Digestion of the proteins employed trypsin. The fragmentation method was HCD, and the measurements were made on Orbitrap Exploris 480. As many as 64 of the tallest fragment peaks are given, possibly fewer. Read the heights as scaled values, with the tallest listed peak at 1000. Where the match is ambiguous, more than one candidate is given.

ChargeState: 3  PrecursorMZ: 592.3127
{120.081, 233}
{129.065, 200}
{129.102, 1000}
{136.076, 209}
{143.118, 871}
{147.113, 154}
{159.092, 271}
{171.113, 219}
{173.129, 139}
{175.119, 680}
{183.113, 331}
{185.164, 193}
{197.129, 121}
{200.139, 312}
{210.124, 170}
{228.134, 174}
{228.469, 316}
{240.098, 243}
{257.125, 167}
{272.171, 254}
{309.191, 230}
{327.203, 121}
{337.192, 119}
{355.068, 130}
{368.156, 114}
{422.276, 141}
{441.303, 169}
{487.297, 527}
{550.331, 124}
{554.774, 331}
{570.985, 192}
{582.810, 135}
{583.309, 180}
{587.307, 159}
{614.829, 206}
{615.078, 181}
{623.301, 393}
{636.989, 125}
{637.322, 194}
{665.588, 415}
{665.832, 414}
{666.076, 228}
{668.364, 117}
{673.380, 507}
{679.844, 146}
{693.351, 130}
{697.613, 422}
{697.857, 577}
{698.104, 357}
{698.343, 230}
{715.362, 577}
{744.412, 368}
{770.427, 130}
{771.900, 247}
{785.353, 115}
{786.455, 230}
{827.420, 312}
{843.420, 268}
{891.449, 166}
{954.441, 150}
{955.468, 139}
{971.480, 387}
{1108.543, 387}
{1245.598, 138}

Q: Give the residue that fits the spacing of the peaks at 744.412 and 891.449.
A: It works out to 147.037, which fits methionine (M) with oxidation (residue mass 147.035).

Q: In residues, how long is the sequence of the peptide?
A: The peptide has 15 residues.

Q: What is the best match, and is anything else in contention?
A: LGLKETQNM[+15.9949]AWSKPR
Confidence in the match: 99%

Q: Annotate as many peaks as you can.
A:
175.119	y1
272.171	y2
487.297	y4
673.380	y5
337.192	y5++
744.412	y6
891.449	y7
171.113	b2
143.118	a2
159.092	imm W

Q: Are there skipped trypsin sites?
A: Missed cleavages: 1; C-terminal to K4.

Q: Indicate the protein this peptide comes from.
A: Mitochondrial import inner membrane translocase subunit Tim23 (TIMM23, O14925), residues 98 to 112.

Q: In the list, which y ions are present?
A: y1, y2, y4, y5, y6 and y7.

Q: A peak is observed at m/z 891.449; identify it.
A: Ion: y7. m/z: 891.449. Corresponds to the last 7 residues (MAWSKPR), charge 1+.